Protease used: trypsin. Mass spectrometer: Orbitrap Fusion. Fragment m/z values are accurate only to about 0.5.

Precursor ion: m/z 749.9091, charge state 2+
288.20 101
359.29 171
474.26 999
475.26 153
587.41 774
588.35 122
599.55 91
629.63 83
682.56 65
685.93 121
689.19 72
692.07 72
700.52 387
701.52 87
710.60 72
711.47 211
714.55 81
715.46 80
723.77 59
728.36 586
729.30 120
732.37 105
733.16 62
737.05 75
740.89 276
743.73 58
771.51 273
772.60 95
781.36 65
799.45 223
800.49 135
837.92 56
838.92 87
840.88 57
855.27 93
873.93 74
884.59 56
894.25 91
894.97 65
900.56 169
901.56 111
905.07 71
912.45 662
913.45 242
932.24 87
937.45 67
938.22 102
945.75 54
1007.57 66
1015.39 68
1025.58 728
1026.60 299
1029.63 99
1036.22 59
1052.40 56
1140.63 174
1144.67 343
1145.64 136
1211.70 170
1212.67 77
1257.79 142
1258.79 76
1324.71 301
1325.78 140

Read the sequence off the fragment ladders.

The precursor, m/z 749.9091 with charge state 2+, has neutral mass 1497.804 Da.

We read the y series from the C-terminus, starting from water plus a proton (19.018):
y2 288.20: +269.18 = tentatively L/I + R, order unknown
y3 359.29: +71.09 = A
y4 474.26: +114.97 = D
y5 587.41: +113.15 = L/I
y6 700.52: +113.11 = L/I
y7 771.51: +70.99 = A
y8 900.56: +129.05 = E
y9 1029.63: +129.07 = E
y10 1144.67: +115.04 = D
y11 1257.79: +113.12 = L/I
The last y ion falls 241.02 short of MH+, which corresponds to tentatively K/Q + L/I, order unknown

Reading the b ions from the N-terminus, with a proton (1.007) as the start:
b? 728.36: +727.35 = a gap (residues unknown)
b? 799.45: +71.09 = A
b? 912.45: +113.00 = L/I
b? 1025.58: +113.13 = L/I
b? 1140.63: +115.05 = D
b? 1211.70: +71.07 = A
b? 1324.71: +113.01 = L/I
How far from the last b ion to MH+ minus water? 156.09 = R

These steps get as far as (241.02 Da)LDEEALLDALR, leaving the gaps open. Any L could be I.

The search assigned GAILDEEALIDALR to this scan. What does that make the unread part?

- GAI: calculated 241.143, observed 241.02
The whole peptide comes to 1497.804 Da, against 1497.804 measured.

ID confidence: high, 99%
Assignments: 288.20 [y_2], 359.29 [y_3], 474.26 [y_4], 587.41 [y_5], 700.52 [y_6], 771.51 [y_7], 900.56 [y_8], 1029.63 [y_9], 1144.67 [y_10], 1257.79 [y_11], 629.63 [y_11++], 685.93 [y_12++], 728.36 [b_7], 799.45 [b_8], 912.45 [b_9], 1025.58 [b_10], 1140.63 [b_11], 1211.70 [b_12], 1324.71 [b_13], 682.56 [y_6-H2O], 781.36 [b_8-H2O], 1007.57 [b_10-H2O], 884.59 [a_9], 740.89 [parent-H2O++], 475.26 [y_4 isotope], 588.35 [y_5 isotope], 701.52 [y_6 isotope], 729.30 [b_7 isotope], 772.60 [y_7 isotope], 800.49 [b_8 isotope], 901.56 [y_8 isotope], 913.45 [b_9 isotope], 1026.60 [b_10 isotope], 1145.64 [y_10 isotope], 1212.67 [b_12 isotope], 1258.79 [y_11 isotope], 1325.78 [b_13 isotope]